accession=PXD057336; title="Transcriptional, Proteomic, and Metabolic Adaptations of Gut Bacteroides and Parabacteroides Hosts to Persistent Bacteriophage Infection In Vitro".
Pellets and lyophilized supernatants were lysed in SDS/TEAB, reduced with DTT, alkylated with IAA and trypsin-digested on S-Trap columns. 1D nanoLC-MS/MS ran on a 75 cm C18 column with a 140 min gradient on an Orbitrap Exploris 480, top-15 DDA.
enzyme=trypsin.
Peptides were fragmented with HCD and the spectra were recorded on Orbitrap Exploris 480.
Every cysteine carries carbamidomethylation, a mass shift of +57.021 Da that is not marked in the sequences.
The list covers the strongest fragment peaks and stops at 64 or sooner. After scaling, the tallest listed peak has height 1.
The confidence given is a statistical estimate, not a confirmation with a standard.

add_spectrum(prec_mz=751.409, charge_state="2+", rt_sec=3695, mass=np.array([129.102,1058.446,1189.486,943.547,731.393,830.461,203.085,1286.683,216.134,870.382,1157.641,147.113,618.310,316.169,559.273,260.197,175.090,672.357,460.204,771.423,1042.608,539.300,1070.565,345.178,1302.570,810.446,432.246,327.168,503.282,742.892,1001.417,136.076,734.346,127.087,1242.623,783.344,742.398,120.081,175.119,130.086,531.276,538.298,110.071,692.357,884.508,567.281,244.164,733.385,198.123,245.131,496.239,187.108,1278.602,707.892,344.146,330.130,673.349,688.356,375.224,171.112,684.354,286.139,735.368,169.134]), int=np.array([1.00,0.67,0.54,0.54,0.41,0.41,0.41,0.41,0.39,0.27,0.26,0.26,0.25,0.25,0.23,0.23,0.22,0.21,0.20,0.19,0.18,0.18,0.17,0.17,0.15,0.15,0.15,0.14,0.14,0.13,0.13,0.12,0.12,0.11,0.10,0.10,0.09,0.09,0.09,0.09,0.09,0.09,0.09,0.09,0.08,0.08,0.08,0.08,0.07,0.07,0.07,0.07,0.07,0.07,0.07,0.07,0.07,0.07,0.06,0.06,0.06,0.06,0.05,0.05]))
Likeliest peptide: SKEDVLVIDQDLK
Est. probability: 99%
Chemical formula: C65H112N16O24
Calculated mass: 1500.8035 Da
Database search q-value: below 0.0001
Order not fixed by the main ion series: none
Ions assigned:
129.102	y1-H2O+
130.086	y1-NH3+
147.113	y1+
198.123	b2-H2O+
216.134	b2+
260.197	y2+
327.168	b3-H2O+
344.146	internal EDV
345.178	b3+
375.224	y3+
460.204	b4+
503.282	y4+
531.276	a5+
559.273	b5+
618.310	y5+
672.357	b6+
707.892	y12++
731.393	y6+
742.398	precursor-H2O++
742.892	precursor-NH3++
771.423	b7+
830.461	y7+
884.508	b8+
943.547	y8+
1042.608	y9+
1157.641	y10+
1242.623	b11+
1286.683	y11+